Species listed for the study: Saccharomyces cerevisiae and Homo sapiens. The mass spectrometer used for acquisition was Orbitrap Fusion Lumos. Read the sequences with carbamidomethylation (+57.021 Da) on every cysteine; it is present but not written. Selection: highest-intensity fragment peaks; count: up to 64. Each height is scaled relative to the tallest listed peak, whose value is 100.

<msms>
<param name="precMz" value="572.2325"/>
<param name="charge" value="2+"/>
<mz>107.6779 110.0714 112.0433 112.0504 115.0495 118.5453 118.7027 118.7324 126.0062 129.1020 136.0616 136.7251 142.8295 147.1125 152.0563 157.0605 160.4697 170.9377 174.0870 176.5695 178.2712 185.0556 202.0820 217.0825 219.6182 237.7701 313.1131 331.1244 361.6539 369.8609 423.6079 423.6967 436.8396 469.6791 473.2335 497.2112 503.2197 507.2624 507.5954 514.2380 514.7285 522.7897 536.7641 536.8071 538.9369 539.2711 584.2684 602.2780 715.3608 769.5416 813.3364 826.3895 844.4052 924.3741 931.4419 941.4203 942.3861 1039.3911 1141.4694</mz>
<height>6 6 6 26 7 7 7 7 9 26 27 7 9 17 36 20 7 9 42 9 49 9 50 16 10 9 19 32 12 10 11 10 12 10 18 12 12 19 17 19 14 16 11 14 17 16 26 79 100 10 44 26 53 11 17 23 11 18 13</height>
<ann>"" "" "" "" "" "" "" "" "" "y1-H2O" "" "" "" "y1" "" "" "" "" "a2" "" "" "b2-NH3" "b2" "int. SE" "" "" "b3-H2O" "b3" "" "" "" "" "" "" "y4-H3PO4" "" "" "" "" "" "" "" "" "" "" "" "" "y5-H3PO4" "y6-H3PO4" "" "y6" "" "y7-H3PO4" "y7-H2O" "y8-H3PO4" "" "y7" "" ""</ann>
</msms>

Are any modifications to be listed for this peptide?
Yes, the peptide carries phosphorylation on S6.

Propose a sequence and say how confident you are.
NSELES(ph)QEK - 0.99